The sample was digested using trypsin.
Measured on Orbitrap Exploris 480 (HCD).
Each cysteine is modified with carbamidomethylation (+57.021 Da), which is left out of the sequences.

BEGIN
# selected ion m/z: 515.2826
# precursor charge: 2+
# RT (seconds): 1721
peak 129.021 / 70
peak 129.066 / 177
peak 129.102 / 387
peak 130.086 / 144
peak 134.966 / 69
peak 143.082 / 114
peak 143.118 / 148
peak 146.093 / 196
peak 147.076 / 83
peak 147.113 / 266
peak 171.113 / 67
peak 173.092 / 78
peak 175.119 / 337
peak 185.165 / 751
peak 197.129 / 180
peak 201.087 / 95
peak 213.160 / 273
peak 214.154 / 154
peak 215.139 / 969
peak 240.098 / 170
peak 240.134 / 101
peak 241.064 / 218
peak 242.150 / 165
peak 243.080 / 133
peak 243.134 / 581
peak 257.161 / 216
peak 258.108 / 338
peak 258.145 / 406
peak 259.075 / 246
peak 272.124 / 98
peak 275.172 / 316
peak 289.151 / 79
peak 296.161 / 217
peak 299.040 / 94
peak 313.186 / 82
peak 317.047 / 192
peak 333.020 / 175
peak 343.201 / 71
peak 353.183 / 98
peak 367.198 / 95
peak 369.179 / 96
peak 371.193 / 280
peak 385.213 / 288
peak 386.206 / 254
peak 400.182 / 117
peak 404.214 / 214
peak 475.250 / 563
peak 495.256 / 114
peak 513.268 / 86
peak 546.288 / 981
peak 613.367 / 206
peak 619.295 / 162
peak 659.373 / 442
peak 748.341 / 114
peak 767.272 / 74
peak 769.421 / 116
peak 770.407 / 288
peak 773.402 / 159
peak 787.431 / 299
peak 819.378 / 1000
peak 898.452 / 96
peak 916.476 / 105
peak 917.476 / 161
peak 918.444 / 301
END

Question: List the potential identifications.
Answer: LEQIAAEQK
Estimated probability: 99%
Alternative assignments: none in contention

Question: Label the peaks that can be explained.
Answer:
y5	546.288
a2	215.139
b2	243.134
y4	475.250
y6	659.373
y2-17	258.145
y1-18	129.102
int. EQ	258.108
y2	275.172
y7	787.431
y7-17	770.407
y7-18^2	385.213
b3	371.193
y1	147.113
y3-18	386.206
y2-18	257.161
y3	404.214
int. EQ-18	240.098
int. QI	242.150
int. QI-28	214.154
y1-17	130.086
int. AAEQ	400.182
y7-18	769.421
int. AA	143.082
y8	916.476
int. AAE	272.124
b3-18	353.183
int. AE	201.087
int. QIA	313.186
int. AE-28	173.092
a3	343.201

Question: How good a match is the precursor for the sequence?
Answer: Theory gives m/z 515.2824; the error is then +0.4 ppm.

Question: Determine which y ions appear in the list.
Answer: y1, y2, y3, y4, y5, y6, y7 and y8.